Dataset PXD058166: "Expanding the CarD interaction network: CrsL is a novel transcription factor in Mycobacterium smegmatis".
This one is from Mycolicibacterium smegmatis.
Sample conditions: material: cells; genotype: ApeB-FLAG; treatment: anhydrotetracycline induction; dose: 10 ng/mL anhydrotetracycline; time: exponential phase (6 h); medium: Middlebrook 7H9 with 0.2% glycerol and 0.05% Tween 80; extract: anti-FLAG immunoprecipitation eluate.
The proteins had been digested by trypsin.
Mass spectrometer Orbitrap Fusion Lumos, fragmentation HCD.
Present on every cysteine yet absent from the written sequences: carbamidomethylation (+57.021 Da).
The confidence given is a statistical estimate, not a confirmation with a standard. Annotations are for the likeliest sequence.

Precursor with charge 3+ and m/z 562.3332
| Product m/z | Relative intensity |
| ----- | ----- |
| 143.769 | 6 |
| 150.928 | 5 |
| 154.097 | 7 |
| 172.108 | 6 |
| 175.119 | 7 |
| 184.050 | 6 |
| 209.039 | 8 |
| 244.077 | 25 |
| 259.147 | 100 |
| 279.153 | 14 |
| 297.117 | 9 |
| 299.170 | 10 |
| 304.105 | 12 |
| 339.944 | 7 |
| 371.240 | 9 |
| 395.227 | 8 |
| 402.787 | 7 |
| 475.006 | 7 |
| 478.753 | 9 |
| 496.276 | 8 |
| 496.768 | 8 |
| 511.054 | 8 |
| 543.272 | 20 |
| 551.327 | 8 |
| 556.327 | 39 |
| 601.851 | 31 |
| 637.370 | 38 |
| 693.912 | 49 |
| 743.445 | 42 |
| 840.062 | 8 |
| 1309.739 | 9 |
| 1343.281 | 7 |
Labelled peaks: y12 2+ (693.912), y13 2+ (743.445), precursor-H2O 3+ (556.327), y11 2+ (637.370), y10 2+ (601.851), b3 (299.170), y6 2+ (371.240), y9 2+ (551.327), b4-NH3 (395.227), y1 (175.119), a2 (172.108)
Potential peptides: {"QAVLATNVFPSLLRR": "99%"}
Elemental formula: C76H129N23O20; Monoisotopic mass: 1683.9784 Da; Precursor error: -0.4 ppm; Explained intensity: 46%